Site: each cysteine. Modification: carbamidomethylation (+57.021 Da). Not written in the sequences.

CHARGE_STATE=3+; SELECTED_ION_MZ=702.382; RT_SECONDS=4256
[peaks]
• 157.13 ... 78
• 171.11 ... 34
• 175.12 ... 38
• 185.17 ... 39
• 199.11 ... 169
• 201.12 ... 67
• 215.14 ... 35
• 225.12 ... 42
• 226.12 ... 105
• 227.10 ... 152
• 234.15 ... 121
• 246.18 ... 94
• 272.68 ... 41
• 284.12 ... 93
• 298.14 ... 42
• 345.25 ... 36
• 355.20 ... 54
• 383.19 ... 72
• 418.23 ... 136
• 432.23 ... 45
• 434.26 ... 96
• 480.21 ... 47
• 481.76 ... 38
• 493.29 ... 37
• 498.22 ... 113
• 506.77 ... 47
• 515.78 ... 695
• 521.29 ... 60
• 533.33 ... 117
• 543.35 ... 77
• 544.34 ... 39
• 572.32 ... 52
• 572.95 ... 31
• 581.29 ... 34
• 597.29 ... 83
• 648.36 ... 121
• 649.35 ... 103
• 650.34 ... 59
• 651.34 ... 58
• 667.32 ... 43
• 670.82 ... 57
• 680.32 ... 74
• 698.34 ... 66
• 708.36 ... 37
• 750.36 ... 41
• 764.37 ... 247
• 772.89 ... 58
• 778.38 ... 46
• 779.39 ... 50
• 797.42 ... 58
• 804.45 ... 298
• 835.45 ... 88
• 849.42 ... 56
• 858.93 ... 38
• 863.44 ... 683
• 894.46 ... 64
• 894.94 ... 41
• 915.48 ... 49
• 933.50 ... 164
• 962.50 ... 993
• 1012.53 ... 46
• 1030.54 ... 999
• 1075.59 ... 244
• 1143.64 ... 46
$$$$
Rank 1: AIQAHQDVVIPEGVDVTVSK
Confidence in the match: secure
PTMs: none
Explained intensity: 77%
Bonds covered: 12 of 19
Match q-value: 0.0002
Taxon: Ramazzottius varieornatus
Observed mass: 2104.124 Da
Order not shown by the fragments: A1-H5, G13-V14, T17-V18, S19-K20
Interpreted peaks:
157.13,a2
199.11,int. PE-CO
201.12,int. VT
227.10,int. PE
234.15,y2
284.12,int. PEG
383.19,int. PEGV
432.23,b8^2
434.26,y4
481.76,b9^2
493.29,a5
498.22,int. PEGVD
506.77,y10-H2O^2
515.78,y10^2
521.29,b5
533.33,y5
572.32,y11^2
648.36,y6
649.35,b6
651.34,b12^2
764.37,b7
778.38,b15-NH3^2
804.45,y8
863.44,b8
915.48,y9-H2O
933.50,y9
962.50,b9
1012.53,y10-H2O
1030.54,y10
1075.59,b10
1143.64,y11

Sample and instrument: The study covers Ramazzottius varieornatus and Hypsibius exemplaris. The sample: material: storage cells; treatment: starved 48 h. The digestion used trypsin. Instrument: Orbitrap Exploris 480, HCD.